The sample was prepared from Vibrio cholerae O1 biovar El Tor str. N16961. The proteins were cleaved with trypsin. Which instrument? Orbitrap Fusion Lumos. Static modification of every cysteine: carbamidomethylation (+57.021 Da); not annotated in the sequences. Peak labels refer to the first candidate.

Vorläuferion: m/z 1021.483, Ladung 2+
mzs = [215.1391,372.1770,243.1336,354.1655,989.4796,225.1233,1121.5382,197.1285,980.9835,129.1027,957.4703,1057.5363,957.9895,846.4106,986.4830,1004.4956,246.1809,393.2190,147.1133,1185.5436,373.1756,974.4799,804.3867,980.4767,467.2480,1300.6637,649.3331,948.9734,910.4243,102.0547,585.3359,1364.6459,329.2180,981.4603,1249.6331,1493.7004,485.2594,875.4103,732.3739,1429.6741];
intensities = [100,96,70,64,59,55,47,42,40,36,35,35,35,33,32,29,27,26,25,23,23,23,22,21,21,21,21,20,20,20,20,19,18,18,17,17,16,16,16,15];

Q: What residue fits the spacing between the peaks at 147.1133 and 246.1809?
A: Difference 99.0676, in line with valine (V) (residue mass 99.0684).

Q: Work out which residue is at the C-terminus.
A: Lysine (K)

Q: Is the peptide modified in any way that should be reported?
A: Yes (oxidation on M11 and oxidation on M15).

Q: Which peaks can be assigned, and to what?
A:
147.1133	y1
246.1809	y2
393.2190	y3
649.3331	y6
910.4243	y8
1185.5436	y10
243.1336	b2
372.1770	b3
485.2594	b4
1004.4956	b8
129.1027	y1-H2O
329.2180	y3-CH4SO
585.3359	y6-CH4SO
732.3739	y7-CH4SO
846.4106	y8-CH4SO
974.4799	y9-CH4SO
1121.5382	y10-CH4SO
1249.6331	y11-CH4SO
1493.7004	y13-CH4SO
225.1233	b2-H2O
354.1655	b3-H2O
467.2480	b4-H2O
986.4830	b8-H2O
102.0547	a1
215.1391	a2
989.4796	prec-CH4SO 2+
373.1756	EDK internal

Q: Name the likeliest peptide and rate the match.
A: EIELEDKFQNM[Oxidation]GAQM[Oxidation]VK
ID confidence: 99%

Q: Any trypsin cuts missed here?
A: Missed sites: 1, after K7.

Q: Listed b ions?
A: b2, b3, b4 and b8.

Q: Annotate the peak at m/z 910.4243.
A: Ion y8 is the peak at m/z 910.4243: the last 8 residues (NMGAQMVK), charge 1+.

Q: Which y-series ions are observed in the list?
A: y1, y2, y3, y6, y8 and y10.